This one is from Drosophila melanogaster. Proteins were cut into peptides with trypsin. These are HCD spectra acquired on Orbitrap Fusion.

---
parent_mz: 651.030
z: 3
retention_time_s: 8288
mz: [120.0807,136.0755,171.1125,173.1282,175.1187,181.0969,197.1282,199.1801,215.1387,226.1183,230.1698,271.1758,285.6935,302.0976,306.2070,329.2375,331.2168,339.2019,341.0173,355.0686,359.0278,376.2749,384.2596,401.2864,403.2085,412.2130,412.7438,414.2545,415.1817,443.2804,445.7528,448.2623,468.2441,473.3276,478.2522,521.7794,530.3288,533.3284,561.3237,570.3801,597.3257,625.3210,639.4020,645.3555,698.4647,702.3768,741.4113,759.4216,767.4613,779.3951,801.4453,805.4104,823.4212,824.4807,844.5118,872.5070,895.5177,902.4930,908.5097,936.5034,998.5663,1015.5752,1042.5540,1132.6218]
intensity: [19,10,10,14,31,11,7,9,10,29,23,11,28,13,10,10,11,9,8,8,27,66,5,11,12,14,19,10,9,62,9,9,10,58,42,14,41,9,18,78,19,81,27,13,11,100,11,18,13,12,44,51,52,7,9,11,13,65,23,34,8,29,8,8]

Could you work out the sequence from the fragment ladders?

The precursor's neutral mass is 1950.068 Da, given m/z 651.030 and charge 3+.

y ladder, read from the C-terminal end, beginning with water plus a proton (19.018):
y1 175.1187: +156.1009 = R
y3 401.2864: +226.1677 = a gap consistent with L/I + L/I
y4 530.3288: +129.0424 = E
y5 645.3555: +115.0267 = D
y6 702.3768: +57.0213 = G
y7 801.4453: +99.0685 = V
y8 902.4930: +101.0477 = T
y9 1015.5752: +113.0822 = L/I
Last y ion to whole peptide (MH+): 935.50 = a gap, left open

b series read N-terminus first; origin at a proton (1.007):
b1 331.2168: +330.2095 = T with the terminal +229.16
b2 478.2522: +147.0354 = M(+15.99)
b3 625.3210: +147.0688 = F
b5 823.4212: +198.1002 = a gap that could be P + T
b6 936.5034: +113.0822 = L/I

The steps fix (tmt)-TM(ox)F[gap 198.1002]LLTVGDE[gap 226.1677]R, where a mass stands for residues that they leave open. Each L may be isoleucine.

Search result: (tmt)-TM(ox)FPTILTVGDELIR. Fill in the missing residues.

The gap of 198.1002 is PT, calculated 198.100.
The gap of 226.1677 is LI, calculated 226.168.
The peptide's calculated mass is 1950.070 Da.

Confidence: 0.99
Peak assignments:
* 702.3768 = y6
* 625.3210 = b3
* 902.4930 = y8
* 823.4212 = b5
* 805.4104 = b5-H2O
* 801.4453 = y7
* 478.2522 = b2
* 530.3288 = y4
* 936.5034 = b6
* 175.1187 = y1
* 1015.5752 = y9
* 908.5097 = a6
* 230.1698 = whole tag
* 120.0807 = F immonium
* 597.3257 = a3
* 759.4216 = b5-CH4SO
* 561.3237 = b3-CH4SO
* 302.0976 = int GDE
* 645.3555 = y5
* 401.2864 = y3
* 271.1758 = y2-NH3
* 331.2168 = b1
* 872.5070 = b6-CH4SO
* 215.1387 = int TI
* 414.2545 = b2-CH4SO
* 415.1817 = int GDEL
* 1132.6218 = b8-H2O
* 197.1282 = int TI-H2O
* 384.2596 = y3-NH3